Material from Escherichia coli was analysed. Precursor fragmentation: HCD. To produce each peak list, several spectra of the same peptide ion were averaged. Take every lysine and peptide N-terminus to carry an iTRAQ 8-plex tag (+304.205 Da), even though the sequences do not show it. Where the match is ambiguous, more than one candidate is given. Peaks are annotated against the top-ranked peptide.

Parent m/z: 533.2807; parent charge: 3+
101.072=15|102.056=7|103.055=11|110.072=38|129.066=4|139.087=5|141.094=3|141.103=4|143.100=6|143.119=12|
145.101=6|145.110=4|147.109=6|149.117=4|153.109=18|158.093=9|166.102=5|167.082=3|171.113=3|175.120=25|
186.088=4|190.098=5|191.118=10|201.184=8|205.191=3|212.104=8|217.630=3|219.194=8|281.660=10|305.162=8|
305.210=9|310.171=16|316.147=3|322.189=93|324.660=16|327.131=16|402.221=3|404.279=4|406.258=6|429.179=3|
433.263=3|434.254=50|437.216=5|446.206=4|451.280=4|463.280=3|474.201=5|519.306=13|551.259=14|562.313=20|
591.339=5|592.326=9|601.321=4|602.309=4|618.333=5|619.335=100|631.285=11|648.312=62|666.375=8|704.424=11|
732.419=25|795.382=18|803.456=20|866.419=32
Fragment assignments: Imm-Q (101.07), Imm-E (102.06), internal-GI-CO (143.12), y1-NH3 (158.09), internal-GI (171.11), y1 (175.12), internal-QG (186.09), internal-PN (212.10), y2-NH3 (305.16), cleaved tag (305.21), y5-NH3²⁺ (316.15), y2 (322.19), y5²⁺ (324.66), internal-PND (327.13), a1 (406.26), b1 (434.25), y3 (437.22), internal-FPND (474.20), y4 (551.26), b2 (562.31), a3 (591.34), b3-H2O (601.32), b3-NH3 (602.31), b3 (619.34), y5-NH3 (631.29), y5 (648.31), a4 (704.42), b4 (732.42), y6 (795.38), b5 (803.46), y7 (866.42)
Call: EQGIAFPNDFR [very strong, 99%]
Mods: only the fixed ones
Elemental formula: C65[13C]7H108N19[15N]O21
Theoretical neutral mass: 1596.8203 Da
Matched intensity: 72%
Source protein: Lysine--tRNA ligase (lysS, P0A8N3)
Species: Escherichia coli
Order not shown by the fragments: none